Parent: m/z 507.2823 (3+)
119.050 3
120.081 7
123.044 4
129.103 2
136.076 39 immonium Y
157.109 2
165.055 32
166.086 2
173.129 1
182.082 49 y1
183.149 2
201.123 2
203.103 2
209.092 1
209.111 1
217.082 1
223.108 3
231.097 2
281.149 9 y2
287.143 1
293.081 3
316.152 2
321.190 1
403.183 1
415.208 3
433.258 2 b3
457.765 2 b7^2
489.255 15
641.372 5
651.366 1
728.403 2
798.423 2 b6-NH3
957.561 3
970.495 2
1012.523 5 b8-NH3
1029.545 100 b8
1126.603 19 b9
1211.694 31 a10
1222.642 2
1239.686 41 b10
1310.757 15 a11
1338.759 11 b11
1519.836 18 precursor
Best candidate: RYLPREVDPLVY [0.99]
Mods: none
Chemical formula: C71H110N18O19
Calculated mass: 1518.8195 Da
Precursor mass error: +3.7 ppm
Order not fixed by the main ion series: R1-L3, P4-V7

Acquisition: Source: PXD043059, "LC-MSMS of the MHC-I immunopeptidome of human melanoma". Organism of origin: Homo sapiens. Conditions of this sample: extract: MHC class I immunoprecipitated peptides. There was no protease digestion in this experiment. Tandem mass spectra were obtained on orbitrap.